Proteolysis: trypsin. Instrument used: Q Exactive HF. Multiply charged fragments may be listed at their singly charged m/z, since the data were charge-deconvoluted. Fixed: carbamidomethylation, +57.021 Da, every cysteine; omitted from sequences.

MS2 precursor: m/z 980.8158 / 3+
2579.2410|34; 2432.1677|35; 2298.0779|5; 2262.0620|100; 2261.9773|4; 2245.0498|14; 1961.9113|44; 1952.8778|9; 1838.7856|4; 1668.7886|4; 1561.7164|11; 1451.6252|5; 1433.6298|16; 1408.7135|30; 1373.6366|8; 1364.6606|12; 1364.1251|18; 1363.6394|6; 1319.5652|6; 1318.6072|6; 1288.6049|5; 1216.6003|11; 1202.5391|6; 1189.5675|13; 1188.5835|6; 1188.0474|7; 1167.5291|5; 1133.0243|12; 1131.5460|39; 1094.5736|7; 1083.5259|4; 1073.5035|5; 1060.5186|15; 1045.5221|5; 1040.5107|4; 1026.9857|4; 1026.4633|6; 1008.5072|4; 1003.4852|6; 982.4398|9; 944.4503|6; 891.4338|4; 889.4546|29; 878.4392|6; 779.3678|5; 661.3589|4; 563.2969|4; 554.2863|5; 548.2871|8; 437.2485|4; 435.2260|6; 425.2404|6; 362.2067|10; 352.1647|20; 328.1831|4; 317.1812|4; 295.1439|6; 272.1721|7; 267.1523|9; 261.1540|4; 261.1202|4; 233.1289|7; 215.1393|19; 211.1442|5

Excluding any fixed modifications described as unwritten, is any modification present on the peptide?
No modifications to list.

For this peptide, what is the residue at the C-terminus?
R, that is, arginine.

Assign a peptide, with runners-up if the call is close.
* TIFFGLPLVDEFKDEEGNPTQQYPR | firm, 99%

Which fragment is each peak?
272.17: y2 | 563.30: y4 | 889.45: y7 | 1003.49: y8 | 1060.52: y9 | 1189.57: y10 | 1318.61: y11 | 1433.63: y12 | 1561.72: y13 | 1952.88: y16 | 1026.46: y17++ | 2262.06: y19 | 1131.55: y19++ | 2432.17: y21 | 1216.60: y21++ | 2579.24: y22 | 1363.64: y23++ | 215.14: b2 | 362.21: b3 | 2245.05: y19-NH3 | 548.29: b5-H2O | 661.36: b6-H2O | 211.14: internal LP | 295.14: internal FF | 352.16: internal FFG | 425.24: internal PLVD | 554.29: internal PLVDE